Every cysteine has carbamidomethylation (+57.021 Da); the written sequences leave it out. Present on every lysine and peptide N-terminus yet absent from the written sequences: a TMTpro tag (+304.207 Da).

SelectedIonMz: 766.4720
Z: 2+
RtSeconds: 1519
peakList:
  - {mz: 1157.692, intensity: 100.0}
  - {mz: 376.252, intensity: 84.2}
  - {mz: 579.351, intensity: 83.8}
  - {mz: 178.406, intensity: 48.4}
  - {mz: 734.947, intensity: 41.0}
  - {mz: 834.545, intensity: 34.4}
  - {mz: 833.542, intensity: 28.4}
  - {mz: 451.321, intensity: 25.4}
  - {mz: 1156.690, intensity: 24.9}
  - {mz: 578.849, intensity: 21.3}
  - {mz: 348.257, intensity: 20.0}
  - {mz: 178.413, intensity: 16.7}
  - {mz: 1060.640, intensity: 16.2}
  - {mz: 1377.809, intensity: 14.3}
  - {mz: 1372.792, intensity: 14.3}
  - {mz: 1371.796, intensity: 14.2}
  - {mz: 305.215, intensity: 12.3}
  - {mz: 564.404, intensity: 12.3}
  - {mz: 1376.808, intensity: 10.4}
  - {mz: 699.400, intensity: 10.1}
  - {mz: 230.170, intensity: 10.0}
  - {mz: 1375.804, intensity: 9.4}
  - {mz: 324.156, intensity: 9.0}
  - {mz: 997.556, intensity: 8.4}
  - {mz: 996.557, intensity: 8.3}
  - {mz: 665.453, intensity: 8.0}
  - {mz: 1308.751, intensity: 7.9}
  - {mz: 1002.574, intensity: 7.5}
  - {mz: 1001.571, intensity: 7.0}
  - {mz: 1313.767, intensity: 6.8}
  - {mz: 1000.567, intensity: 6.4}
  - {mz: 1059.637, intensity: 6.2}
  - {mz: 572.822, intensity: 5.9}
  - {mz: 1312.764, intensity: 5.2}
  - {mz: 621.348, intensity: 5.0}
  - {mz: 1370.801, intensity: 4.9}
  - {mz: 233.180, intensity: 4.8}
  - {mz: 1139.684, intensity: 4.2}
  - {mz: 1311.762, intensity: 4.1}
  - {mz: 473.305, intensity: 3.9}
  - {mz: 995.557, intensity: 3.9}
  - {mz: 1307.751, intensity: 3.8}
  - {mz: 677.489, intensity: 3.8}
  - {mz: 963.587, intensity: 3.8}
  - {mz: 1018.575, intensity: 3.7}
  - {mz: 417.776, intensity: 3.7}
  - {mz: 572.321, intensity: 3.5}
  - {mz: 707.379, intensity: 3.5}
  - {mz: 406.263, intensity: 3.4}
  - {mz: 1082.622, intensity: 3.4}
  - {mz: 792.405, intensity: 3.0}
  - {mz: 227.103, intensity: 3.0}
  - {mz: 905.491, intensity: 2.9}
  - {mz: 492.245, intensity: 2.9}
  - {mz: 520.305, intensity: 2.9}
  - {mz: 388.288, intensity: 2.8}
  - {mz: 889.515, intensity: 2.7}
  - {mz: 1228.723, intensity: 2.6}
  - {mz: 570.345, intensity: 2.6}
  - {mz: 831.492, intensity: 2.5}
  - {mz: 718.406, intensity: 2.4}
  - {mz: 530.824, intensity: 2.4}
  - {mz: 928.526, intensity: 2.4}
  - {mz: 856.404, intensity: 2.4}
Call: APPEPATLK
ID confidence: high, 99%
Not ruled out: none in contention
PTMs: only the fixed ones
Monoisotopic mass: 1530.9267 Da
Error: +1.8 ppm
Matched intensity: 32%
Backbone bonds with an ion: 6 of 8
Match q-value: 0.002
Protein match: Calpastatin (CAST, P20810)
Protein positions: 418-426
Protein's organism: Homo sapiens
Cleavage: one end was not made by the enzyme
Stretches of unproven order: P3-E4, P5-A6
Peak identities: 305.215 (cleaved tag), 324.156 (int(PPE)), 348.257 (a1), 376.252 (b1), 451.321 (y1), 473.305 (b2), 492.245 (int(PPEPA)), 564.404 (y2), 578.849 (y8^2), 665.453 (y3), 699.400 (b4), 833.542 (y5), 1059.637 (y7), 1156.690 (y8)

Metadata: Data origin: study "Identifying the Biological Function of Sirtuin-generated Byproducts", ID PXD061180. This sample is of Homo sapiens origin. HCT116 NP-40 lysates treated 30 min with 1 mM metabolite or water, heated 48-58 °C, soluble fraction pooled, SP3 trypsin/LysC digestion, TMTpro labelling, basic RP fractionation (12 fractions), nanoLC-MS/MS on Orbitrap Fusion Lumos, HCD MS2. Sample details: strain: HCT116; material: cell lysate; extract: soluble fraction after 48-58 °C heat gradient; multiplexed treatments: water control, O-acetyl-ADP-ribose, ADP-ribose, nicotinamide, NAD, AMP (1 mM each). Enzyme used for proteolysis: trypsin. Instrument: Orbitrap Fusion Lumos, HCD.